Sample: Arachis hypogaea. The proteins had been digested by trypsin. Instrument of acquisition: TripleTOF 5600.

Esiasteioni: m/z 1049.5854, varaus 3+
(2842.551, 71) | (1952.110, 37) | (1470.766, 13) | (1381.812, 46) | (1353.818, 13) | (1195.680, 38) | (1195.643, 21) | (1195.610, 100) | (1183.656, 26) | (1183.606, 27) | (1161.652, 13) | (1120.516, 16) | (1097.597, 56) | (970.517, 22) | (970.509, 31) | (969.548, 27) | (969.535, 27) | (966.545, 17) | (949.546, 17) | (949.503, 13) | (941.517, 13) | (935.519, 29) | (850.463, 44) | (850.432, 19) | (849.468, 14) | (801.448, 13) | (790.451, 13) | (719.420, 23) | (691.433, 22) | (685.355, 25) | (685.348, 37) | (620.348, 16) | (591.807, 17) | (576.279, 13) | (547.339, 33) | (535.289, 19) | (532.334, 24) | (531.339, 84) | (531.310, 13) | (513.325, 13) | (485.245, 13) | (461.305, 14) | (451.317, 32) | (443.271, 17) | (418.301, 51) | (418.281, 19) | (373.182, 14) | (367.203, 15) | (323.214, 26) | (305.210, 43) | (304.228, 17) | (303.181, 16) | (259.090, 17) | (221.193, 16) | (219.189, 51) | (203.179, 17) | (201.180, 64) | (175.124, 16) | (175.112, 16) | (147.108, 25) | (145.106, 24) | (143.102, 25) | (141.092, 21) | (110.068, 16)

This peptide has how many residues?
Number of residues: 22.

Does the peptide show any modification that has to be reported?
Yes. What should be reported: an iTRAQ 8-plex tag on the N-terminus and an iTRAQ 8-plex tag on K7.

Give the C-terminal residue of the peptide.
It is arginine (R).

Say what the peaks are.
{"y2": 303.181, "whole tag": 305.210, "b1": 418.301, "b2": 547.339, "y5": 620.348, "y6": 719.420, "b9^2+": 790.451, "b5": 850.432, "b6": 949.503, "b14-H2O^2+": 1097.597, "y10": 1195.610, "a7": 1353.818, "b7": 1381.812, "y12": 1470.766, "b12": 1952.110}

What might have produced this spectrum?
(itraq8)-IETSDVK(itraq8)PTPFQPYSEVFGIQR
Confidence: firm

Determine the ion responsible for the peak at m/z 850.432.
The annotation at m/z 850.432 is b5, which stands for the first 5 residues (IETSD), charge 1+.

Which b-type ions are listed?
b1, b2, b5, b6, b7, b9 and b12.

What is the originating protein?
Chlorophyll a-b binding protein, chloroplastic (Ahy_A10g049736, A0A444X279), residues 123 to 144.

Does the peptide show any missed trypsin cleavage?
None were missed.